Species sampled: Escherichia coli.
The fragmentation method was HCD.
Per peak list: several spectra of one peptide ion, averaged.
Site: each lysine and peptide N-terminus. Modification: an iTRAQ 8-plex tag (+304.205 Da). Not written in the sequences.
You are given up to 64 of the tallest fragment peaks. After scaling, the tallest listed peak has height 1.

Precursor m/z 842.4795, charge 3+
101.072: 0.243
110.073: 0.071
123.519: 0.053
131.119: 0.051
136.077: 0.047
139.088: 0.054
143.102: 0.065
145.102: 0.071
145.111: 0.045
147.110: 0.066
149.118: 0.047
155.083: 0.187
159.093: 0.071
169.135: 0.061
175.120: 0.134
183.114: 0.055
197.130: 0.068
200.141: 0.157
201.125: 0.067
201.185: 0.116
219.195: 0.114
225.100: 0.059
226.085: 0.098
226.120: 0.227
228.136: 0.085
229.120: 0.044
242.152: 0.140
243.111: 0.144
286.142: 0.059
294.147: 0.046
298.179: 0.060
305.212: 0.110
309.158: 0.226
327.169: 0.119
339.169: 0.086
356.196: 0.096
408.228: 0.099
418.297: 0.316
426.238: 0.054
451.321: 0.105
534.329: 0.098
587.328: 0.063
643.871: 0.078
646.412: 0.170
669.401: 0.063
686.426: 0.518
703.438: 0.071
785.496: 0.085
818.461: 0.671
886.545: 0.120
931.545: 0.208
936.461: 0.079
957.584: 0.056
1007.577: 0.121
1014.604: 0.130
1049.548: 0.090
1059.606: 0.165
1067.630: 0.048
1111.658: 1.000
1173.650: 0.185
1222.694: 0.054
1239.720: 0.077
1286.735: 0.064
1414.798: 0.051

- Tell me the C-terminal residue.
  R, arginine.

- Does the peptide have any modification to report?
  No, nothing to report.

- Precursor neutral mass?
  Subtract 1.00728 from the m/z and multiply the result by 3: 2524.417 Da.

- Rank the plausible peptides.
  1. IDIGDLQNLQPGATVPVTLTR [very high]

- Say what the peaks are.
  1111.658 y11, 818.461 b5, 686.426 y6, 418.297 b1, 101.072 Q immonium, 226.120 internal QP, 931.545 b6, 155.083 internal PG, 1173.650 b8, 646.412 b3, 1059.606 b7, 200.141 internal NL-CO, 243.111 internal QN, 242.152 internal LQ, 175.120 y1, 1014.604 y10, 886.545 y8, 327.169 internal PGAT, 305.212 tag ion, 356.196 internal LQN, 228.136 internal NL, 785.496 y7, 1239.720 y12, 703.438 b4, 197.130 internal VP, 201.125 internal TV, 1286.735 b9, 669.401 y6-NH3, 169.135 internal VP-CO, 298.179 internal TVP, 286.142 internal DIG, 957.584 y9, 183.114 internal TV-H2O, 426.238 internal PGATV, 1222.694 y12-NH3, 1414.798 b10, 229.120 internal DI

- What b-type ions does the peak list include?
  b1, b3, b4, b5, b6, b7, b8, b9 and b10.

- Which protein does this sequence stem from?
  Aconitate hydratase A (acnA, P25516), residues 833 to 853.

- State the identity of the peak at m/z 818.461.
  The ion b5 accounts for m/z 818.461: the first 5 residues (IDIGD), charge 1+.

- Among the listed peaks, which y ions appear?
  y1, y6, y7, y8, y9, y10, y11 and y12.